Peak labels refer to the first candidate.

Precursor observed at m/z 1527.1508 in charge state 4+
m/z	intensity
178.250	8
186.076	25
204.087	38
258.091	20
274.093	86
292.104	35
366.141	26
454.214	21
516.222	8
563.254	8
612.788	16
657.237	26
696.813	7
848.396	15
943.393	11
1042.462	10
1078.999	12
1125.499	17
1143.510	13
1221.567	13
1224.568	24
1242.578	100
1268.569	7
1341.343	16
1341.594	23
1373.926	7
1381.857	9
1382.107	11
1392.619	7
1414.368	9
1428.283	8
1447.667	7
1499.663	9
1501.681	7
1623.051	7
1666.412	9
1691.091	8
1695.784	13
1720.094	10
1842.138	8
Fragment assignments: none made
Leading candidate: no confident match
Measured neutral mass: 6104.574 Da

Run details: organism=Homo sapiens. Protein digestion was performed with trypsin. Instrument: Orbitrap Fusion Lumos (fragmentation by HCD).